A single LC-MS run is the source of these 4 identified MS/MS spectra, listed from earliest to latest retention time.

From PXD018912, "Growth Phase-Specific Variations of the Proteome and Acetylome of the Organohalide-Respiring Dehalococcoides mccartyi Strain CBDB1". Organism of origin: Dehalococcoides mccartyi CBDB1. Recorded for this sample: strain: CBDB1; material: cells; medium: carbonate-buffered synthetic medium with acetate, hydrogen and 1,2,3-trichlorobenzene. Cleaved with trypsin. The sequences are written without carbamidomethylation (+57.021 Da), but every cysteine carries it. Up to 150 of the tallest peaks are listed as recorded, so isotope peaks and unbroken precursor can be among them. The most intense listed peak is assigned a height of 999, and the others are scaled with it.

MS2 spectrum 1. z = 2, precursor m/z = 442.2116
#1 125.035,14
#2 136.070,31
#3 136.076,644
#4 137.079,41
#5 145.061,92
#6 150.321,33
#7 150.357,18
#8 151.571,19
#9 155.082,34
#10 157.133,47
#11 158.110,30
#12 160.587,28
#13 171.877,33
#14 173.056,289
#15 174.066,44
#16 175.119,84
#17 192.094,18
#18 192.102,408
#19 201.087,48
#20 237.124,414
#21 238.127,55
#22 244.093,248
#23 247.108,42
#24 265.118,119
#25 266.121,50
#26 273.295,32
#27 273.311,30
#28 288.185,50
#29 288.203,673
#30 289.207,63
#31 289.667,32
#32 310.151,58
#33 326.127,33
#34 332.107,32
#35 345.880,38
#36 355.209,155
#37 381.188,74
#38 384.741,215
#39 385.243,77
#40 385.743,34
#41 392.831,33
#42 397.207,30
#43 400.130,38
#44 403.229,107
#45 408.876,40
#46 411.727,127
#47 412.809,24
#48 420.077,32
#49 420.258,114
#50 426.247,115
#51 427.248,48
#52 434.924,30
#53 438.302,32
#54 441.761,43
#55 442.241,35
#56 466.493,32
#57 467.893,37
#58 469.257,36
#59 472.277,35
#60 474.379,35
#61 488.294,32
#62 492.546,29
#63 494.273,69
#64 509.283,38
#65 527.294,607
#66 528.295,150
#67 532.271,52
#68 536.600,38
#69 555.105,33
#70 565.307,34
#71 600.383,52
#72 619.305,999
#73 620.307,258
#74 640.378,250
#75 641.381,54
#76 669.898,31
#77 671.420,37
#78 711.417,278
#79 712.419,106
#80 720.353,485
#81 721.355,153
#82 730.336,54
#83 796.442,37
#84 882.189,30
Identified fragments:
175.12	y1
288.20	y2
403.23	y3
532.27	y4
619.31	y5
720.35	y6
265.12	b2
247.11	b2-H2O
237.12	a2
332.11	internal SED
136.08	immonium Y
137.08	immonium Y iso1
238.13	a2 iso1
266.12	b2 iso1
289.21	y2 iso1
620.31	y5 iso1
721.36	y6 iso1
First choice: YTSEDIR, 99%

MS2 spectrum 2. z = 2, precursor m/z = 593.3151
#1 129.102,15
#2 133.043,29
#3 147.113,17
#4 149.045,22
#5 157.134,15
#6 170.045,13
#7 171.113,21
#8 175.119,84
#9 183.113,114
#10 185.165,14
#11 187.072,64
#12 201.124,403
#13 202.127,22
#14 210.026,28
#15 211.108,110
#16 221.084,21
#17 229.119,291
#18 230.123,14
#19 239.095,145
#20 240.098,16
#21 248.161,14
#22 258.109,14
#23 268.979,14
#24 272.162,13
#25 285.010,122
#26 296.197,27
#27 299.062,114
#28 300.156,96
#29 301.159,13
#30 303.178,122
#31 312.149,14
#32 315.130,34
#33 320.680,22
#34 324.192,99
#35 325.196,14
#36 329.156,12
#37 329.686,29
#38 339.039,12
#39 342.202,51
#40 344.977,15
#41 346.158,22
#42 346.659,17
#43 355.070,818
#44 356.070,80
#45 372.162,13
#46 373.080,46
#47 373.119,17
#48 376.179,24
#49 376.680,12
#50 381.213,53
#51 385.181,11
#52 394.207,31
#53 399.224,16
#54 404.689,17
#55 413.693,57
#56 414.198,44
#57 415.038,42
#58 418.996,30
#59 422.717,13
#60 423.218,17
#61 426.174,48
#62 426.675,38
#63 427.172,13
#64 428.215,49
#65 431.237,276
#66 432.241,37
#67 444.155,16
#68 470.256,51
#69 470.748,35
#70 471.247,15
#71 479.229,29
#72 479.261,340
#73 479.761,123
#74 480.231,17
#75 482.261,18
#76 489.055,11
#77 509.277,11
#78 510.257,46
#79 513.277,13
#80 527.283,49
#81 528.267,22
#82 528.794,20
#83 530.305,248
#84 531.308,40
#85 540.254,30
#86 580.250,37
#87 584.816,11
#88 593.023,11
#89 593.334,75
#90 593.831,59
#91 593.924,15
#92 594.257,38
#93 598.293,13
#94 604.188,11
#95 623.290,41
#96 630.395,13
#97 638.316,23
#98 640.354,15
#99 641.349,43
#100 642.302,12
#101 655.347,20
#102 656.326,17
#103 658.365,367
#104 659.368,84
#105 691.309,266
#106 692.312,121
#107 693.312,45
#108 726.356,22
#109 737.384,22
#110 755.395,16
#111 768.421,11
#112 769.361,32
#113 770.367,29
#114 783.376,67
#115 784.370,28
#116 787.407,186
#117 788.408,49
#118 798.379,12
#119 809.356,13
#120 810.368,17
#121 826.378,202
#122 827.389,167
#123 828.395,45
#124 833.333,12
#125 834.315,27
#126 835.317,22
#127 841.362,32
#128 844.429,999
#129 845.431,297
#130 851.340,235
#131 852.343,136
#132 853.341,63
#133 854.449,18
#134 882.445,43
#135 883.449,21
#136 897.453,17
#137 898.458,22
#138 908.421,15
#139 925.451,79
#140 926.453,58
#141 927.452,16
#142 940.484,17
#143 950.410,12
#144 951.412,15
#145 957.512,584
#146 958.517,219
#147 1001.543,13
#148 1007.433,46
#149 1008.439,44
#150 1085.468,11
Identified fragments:
175.12	y1
303.18	y2
431.24	y3
530.31	y4
658.37	y5
329.69	y5²⁺
787.41	y6
394.21	y6²⁺
844.43	y7
422.72	y7²⁺
957.51	y8
479.26	y8²⁺
528.79	y9²⁺
229.12	b2
342.20	b3
399.22	b4
528.27	b5
656.33	b6
755.40	b7
513.28	y4-NH3
940.48	y8-NH3
470.26	y8-H2O²⁺
470.75	y8-NH3²⁺
211.11	b2-H2O
324.19	b3-H2O
381.21	b4-H2O
510.26	b5-H2O
638.32	b6-H2O
737.38	b7-H2O
201.12	a2
171.11	internal LG
187.07	internal GE
240.10	internal EQ-H2O
258.11	internal EQ
300.16	internal LGE
315.13	internal GEQ
414.20	internal GEQV
428.22	internal LGEQ
202.13	a2 iso1
230.12	b2 iso1
301.16	internal LGE iso1
325.20	b3-H2O iso1
432.24	y3 iso1
471.25	y8-NH3²⁺ iso1
479.76	y8²⁺ iso1
531.31	y4 iso1
659.37	y5 iso1
788.41	y6 iso1
845.43	y7 iso1
958.52	y8 iso1
First choice: EVLGEQVQQR, 99%

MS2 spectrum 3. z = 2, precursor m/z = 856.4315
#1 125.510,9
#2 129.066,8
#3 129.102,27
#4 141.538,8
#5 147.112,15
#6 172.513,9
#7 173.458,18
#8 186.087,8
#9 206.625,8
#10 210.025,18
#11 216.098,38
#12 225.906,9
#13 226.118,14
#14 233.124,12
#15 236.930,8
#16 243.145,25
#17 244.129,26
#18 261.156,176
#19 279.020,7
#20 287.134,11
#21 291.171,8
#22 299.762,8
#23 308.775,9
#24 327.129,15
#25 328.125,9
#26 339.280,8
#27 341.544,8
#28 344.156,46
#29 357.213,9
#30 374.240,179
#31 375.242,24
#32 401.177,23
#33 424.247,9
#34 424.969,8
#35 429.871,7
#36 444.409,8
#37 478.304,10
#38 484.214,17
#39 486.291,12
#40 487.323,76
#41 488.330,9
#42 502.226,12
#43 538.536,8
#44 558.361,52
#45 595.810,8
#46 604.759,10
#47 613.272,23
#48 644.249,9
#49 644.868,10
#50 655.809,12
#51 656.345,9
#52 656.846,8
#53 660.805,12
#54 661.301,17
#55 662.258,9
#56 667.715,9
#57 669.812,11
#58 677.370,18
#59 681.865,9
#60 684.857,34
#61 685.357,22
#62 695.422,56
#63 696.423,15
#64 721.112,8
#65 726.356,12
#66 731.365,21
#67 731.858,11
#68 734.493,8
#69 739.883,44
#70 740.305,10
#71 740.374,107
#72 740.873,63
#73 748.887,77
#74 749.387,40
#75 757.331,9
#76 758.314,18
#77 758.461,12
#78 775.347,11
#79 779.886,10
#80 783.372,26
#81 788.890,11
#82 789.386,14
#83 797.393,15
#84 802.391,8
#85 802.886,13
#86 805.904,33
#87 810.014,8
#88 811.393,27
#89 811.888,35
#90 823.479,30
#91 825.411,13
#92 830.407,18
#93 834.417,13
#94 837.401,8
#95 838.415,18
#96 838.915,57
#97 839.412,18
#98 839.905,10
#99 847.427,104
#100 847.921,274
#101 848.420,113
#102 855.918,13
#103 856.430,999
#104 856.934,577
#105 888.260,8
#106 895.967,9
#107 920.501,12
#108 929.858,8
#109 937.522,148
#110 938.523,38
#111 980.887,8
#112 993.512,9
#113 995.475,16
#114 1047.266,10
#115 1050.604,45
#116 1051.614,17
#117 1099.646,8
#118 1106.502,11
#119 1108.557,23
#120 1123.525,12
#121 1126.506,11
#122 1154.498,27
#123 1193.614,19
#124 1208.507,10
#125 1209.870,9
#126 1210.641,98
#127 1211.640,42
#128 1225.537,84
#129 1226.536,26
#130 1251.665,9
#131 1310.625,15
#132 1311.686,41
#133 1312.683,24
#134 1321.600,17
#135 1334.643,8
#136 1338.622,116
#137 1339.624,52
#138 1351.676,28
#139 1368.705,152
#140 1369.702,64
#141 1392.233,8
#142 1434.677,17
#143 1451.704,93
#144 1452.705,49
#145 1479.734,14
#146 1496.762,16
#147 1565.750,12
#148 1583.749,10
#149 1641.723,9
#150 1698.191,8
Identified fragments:
147.11	y1
261.16	y2
374.24	y3
487.32	y4
558.36	y5
695.42	y6
823.48	y7
937.52	y8
1050.60	y9
1210.64	y10
1311.69	y11
656.35	y11²⁺
1368.71	y12
684.86	y12²⁺
1496.76	y13
748.89	y13²⁺
805.90	y14²⁺
216.10	b2
344.16	b3
401.18	b4
502.23	b5
662.26	b6
775.35	b7
1154.50	b10
1225.54	b11
613.27	b11²⁺
1338.62	b12
669.81	b12²⁺
1451.70	b13
726.36	b13²⁺
1565.75	b14
783.37	b14²⁺
129.10	y1-H2O
243.15	y2-H2O
244.13	y2-NH3
357.21	y3-NH3
920.50	y8-NH3
1193.61	y10-NH3
1351.68	y12-NH3
1479.73	y13-NH3
739.88	y13-H2O²⁺
740.37	y13-NH3²⁺
797.39	y14-NH3²⁺
327.13	b3-NH3
484.21	b5-H2O
644.25	b6-H2O
757.33	b7-H2O
758.31	b7-NH3
1208.51	b11-NH3
604.76	b11-NH3²⁺
1321.60	b12-NH3
660.81	b12-H2O²⁺
661.30	b12-NH3²⁺
1434.68	b13-NH3
1126.51	a10
1310.63	a12
847.43	precursor-H2O²⁺
847.92	precursor-NH3²⁺
856.43	precursor²⁺
186.09	internal QG
287.13	internal QGT
375.24	y3 iso1
488.33	y4 iso1
656.85	y11²⁺ iso1
685.36	y12²⁺ iso1
696.42	y6 iso1
740.87	y13-NH3²⁺ iso1
749.39	y13²⁺ iso1
848.42	precursor-NH3²⁺ iso1
856.93	precursor²⁺ iso1
938.52	y8 iso1
1051.61	y9 iso1
1211.64	y10 iso1
1226.54	b11 iso1
1312.68	y11 iso1
1339.62	b12 iso1
1369.70	y12 iso1
1452.71	b13 iso1
First choice: TNQGTCINQHAIINK, 99%

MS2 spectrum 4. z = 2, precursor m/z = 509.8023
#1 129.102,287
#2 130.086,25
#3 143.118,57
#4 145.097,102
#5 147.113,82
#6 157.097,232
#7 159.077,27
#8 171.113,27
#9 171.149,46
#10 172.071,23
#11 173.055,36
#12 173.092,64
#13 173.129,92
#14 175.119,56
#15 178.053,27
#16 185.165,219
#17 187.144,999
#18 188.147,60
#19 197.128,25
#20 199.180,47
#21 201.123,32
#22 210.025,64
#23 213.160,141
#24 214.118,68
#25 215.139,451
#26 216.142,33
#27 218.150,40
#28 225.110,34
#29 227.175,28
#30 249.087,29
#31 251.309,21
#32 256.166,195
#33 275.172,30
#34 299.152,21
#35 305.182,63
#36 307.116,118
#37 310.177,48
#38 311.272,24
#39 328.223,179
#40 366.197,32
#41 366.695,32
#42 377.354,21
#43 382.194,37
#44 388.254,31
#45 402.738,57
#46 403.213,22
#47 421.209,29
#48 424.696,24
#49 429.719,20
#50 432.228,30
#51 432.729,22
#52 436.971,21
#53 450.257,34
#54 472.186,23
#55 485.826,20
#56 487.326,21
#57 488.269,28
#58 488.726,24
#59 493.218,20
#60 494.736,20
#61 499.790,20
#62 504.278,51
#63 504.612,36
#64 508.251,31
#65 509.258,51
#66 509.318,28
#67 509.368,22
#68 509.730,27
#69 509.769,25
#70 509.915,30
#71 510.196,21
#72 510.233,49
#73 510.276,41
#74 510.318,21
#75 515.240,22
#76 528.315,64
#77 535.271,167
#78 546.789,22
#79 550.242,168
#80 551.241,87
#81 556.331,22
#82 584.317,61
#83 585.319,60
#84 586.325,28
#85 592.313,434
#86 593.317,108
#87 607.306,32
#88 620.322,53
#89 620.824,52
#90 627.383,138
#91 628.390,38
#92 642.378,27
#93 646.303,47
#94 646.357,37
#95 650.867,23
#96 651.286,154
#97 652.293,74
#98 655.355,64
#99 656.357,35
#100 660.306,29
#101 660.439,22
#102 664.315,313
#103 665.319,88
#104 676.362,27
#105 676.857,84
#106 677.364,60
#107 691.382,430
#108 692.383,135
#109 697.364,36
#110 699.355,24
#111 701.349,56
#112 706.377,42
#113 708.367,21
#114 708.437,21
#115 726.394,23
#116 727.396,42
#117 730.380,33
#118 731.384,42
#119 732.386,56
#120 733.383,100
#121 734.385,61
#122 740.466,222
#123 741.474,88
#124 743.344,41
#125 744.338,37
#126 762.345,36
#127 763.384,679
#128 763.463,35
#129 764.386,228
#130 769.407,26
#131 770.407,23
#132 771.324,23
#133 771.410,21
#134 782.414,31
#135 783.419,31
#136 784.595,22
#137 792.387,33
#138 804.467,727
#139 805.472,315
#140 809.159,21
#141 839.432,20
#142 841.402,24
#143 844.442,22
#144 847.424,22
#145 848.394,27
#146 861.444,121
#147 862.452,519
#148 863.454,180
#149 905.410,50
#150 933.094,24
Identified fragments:
147.11	y1
275.17	y2
388.25	y3
592.31	y5
691.38	y6
804.47	y7
402.74	y7²⁺
215.14	b2
328.22	b3
129.10	y1-H2O
130.09	y1-NH3
528.32	y5-CH4SO
627.38	y6-CH4SO
740.47	y7-CH4SO
197.13	b2-H2O
187.14	a2
188.15	a2 iso1
216.14	b2 iso1
593.32	y5 iso1
628.39	y6-CH4SO iso1
692.38	y6 iso1
741.47	y7-CH4SO iso1
805.47	y7 iso1
First choice: TLLVGM(ox)LQK, 99%